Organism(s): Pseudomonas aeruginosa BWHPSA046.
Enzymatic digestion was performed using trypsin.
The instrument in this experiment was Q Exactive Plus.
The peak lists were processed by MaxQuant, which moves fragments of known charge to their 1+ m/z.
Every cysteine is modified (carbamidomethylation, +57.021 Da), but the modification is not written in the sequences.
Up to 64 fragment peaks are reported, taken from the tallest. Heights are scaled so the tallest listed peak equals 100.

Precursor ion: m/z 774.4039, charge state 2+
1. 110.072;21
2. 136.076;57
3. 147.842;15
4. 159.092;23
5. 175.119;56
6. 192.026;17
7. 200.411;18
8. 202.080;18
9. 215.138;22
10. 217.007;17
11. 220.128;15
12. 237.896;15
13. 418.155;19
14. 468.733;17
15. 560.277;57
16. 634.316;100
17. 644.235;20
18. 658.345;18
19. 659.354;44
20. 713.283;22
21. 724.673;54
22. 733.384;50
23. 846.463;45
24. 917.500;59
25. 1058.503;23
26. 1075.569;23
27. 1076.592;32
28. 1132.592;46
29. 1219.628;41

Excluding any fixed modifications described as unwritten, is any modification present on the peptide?
Negative.

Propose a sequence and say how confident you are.
LTNSGGTALVSATAER
Confidence: 0.99
Not ruled out: none close

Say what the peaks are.
175.119: y1+; 202.080: internal-NS; 215.138: b2+; 634.316: y6+; 658.345: y14-H2O++; 733.384: y7+; 846.463: y8+; 917.500: y9+; 1075.569: y11+; 1132.592: y12+; 1219.628: y13+

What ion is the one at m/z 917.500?
mz=917.500; ion=y9+; description=the last 9 residues (ALVSATAER), charge 1+

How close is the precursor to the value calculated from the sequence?
Theory gives m/z 774.4048; the error is then -1.2 ppm.